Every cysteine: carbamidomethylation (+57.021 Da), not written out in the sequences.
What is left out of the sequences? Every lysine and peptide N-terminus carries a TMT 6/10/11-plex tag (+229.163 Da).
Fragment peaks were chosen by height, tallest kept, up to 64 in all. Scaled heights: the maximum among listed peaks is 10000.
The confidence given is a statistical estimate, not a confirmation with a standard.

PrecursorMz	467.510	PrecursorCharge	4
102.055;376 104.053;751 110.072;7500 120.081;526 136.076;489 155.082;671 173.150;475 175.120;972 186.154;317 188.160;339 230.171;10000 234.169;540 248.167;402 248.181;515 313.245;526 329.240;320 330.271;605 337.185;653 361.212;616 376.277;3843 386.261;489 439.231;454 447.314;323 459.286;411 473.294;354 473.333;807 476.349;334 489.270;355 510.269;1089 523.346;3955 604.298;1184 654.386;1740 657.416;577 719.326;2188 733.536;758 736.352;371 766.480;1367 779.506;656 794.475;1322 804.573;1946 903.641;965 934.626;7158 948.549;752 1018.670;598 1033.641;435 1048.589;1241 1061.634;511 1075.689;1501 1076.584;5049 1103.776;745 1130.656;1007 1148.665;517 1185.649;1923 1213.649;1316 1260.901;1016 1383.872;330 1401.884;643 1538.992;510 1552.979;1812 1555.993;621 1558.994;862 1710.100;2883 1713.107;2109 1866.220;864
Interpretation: MAGDDKHMFK
Assignment confidence: confident, 99%
PTMs: only the fixed ones; Calculated mass: 1866.0100 Da; Share of listed intensity explained: 49%; Bonds covered: 8 of 9; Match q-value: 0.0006; Order taken from the database: A2-G3
Explained peaks:
imm. M: 104.053
imm. H: 110.072
imm. F: 120.081
tag ion: 230.171
b(1): 361.212
y(1): 376.277
b(3): 489.270
y(2): 523.346
b(4): 604.298
y(3): 654.386
b(5): 719.326
a(6): 1048.589
b(6): 1076.584
a(7): 1185.649
b(7): 1213.649

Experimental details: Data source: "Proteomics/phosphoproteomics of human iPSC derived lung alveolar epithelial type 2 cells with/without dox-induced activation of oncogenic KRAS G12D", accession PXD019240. Species: Homo sapiens. Recorded for this sample: strain: iPSC line with NKX2-1 GFP and SFTPC tdTomato reporters; material: iPSC-derived alveolar epithelial type 2 cells; genotype: doxycycline-inducible KRAS G12D in AAVS1; extract: whole proteome; tmt mix: doxycycline vs vehicle. Proteolysis was carried out with trypsin. Note that the instrument was Q Exactive HF-X. Fragment m/z values are singly charged equivalents where a charge could be assigned, and as recorded otherwise.